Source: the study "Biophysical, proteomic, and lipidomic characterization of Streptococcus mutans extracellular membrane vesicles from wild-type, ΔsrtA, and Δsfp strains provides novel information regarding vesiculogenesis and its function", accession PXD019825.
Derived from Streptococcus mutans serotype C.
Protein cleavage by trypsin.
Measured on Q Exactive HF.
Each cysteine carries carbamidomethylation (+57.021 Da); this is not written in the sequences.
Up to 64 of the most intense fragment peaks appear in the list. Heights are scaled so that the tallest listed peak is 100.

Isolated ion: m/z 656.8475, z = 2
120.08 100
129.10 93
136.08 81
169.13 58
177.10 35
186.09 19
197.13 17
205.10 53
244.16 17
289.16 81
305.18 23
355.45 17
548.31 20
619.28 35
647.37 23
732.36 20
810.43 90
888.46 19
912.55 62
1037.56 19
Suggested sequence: GFANIYVSGVGTK
Confidence: 0.99
Calculated mass: 1311.6823 Da
Mass error: -1.4 ppm
Explained intensity: 63%
Protein match: Xaa-Pro dipeptidyl-peptidase (pepX, Q8DVS2)
Species: Streptococcus mutans
Annotated peaks: 120.08 -> imm F | 129.10 -> y1-H2O | 136.08 -> imm Y | 177.10 -> a2 | 186.09 -> internal AN | 205.10 -> b2 | 305.18 -> y3 | 548.31 -> y6 | 647.37 -> y7 | 810.43 -> y8 | 1037.56 -> y10